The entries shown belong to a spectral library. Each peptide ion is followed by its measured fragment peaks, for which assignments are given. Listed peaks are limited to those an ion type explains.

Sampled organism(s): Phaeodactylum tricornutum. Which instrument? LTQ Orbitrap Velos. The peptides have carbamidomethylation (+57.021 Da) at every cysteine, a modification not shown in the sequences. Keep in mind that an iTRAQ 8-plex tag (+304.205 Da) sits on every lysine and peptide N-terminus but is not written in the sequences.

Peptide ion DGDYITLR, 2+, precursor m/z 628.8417
112.086 7 imm. R-NH3
136.075 61 imm. Y
158.092 23 y1-NH3
175.118 100 y1
187.143 23 internal-IT-CO
215.139 17 internal-IT
249.160 8 internal-YI-CO
271.176 16 y2-NH3
277.154 5 internal-YI
288.202 10 y2
305.210 5 tag ion
336.115 9 internal-GDY
372.223 15 y3-NH3
389.251 13 y3
420.235 28 b1
477.259 4 b2
502.336 5 y4
592.283 64 b3
665.396 63 y5
755.345 35 b4
837.443 38 y7
868.433 6 b5
Confidence in the match: near certain, 99%

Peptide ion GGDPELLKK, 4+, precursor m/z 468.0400
305.215 17 tag ion
419.252 11 b2
442.309 65 y2++
445.962 13 y6+++
451.315 77 y1
498.851 71 y3++
534.279 100 b3
555.394 51 y4++
610.910 15 y5-H2O++
619.915 15 y5++
631.332 7 b4
668.447 9 y6++
760.375 67 b5
873.460 27 b6
Confidence in the match: near certain, 99%

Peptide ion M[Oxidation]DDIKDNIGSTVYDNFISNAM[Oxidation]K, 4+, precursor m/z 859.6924
136.076 28 imm. Y
201.123 12 internal-TV
202.083 14 internal-SN
392.219 16 y4++
451.315 47 y1
534.352 25 y2-CH4SO
580.343 11 y2-H2O
598.350 69 y2
605.388 16 y3-CH4SO
669.388 31 y3
671.863 14 b6++
728.880 14 b7++
783.433 26 y4
785.422 80 b8++
806.462 36 y5-CH4SO
813.925 12 b9++
853.433 22 y5-NH3
857.445 21 b10++
870.462 100 y5
898.969 42 b11-H2O++
899.459 19 b11-NH3++
907.976 23 b11++
948.500 27 b12-H2O++
957.504 75 b12++
983.553 17 y6
1096.547 63 b14++
1153.571 96 b15++
1227.094 26 b16++
1227.607 46 b16++ isotope
Confidence in the match: near certain, 99%

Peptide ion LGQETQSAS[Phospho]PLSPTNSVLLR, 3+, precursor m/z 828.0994
175.119 12 y1
183.149 6 internal-PL-CO
211.145 5 internal-PL
401.287 7 y3
418.295 15 b1
450.269 12 y8++
475.323 4 b2
493.789 5 y9++
603.374 7 b3
701.428 5 y6
732.415 14 b4
802.474 13 y7
833.468 12 b5
899.531 100 y8
961.525 27 b6
968.560 5 y9-H2O
986.564 56 y9
1048.555 15 b7
1099.644 15 y10
1119.598 6 b8
1188.616 25 b9-H3PO4
1196.700 11 y11
1265.717 6 y12-H3PO4
1336.752 6 y13-H3PO4
1423.789 7 y14-H3PO4
1485.784 5 b12-H3PO4
Confidence in the match: near certain, 99%

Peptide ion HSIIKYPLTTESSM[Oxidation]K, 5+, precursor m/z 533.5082
102.055 14 imm. E
110.071 15 imm. H
136.076 11 imm. Y
183.149 21 internal-PL-CO
185.092 13 internal-TT-H2O
203.103 12 internal-TT
211.144 12 internal-PL
221.637 16 b1++
231.098 8 internal-TE
256.149 10 b2-H2O++
265.155 35 b2++
267.680 20 y2-CH4SO++
294.181 16 internal-PLT-H2O
299.679 19 y2++
305.215 13 tag ion
311.196 12 y3-CH4SO++
312.192 12 internal-PLT
312.691 19 b3-H2O++
321.696 36 b3++
343.195 16 y3++
378.237 11 b4++
396.593 87 b5+++
442.269 12 b1
450.948 100 b6+++
451.315 95 y1
483.298 12 b7+++
520.994 34 b8+++
529.299 11 b2
554.675 9 b9+++
594.387 55 b5++
596.369 8 internal-KY
598.351 26 y2
621.385 10 y3-CH4SO
642.386 12 b3
675.919 99 b6++
685.382 15 y3
708.417 12 y4-CH4SO
772.416 17 y4
780.987 19 b8++
823.004 8 b9-NH3++
Confidence in the match: near certain, 99%

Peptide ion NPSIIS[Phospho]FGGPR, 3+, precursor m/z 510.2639
157.097 12 internal-PS-CO
167.081 12 internal-PS-H2O
175.118 4 y1
177.103 4 internal-FG-CO
185.092 4 internal-PS
205.097 4 internal-FG
255.145 5 y2-NH3
305.215 3 tag ion
312.167 3 y3-NH3
329.193 5 y3
358.197 5 y7-H3PO4++
386.215 19 y4
391.260 3 a1
419.253 87 b1
533.283 14 y5
585.328 27 b3-H2O
586.312 3 b3-NH3
602.304 45 y6-H3PO4
603.339 26 b3
698.413 5 b4-H2O
700.281 14 y6
715.388 100 y7-H3PO4
716.383 12 y7-H3PO4 isotope
828.473 43 y8-H3PO4
915.505 9 y9-H3PO4
Confidence in the match: near certain, 99%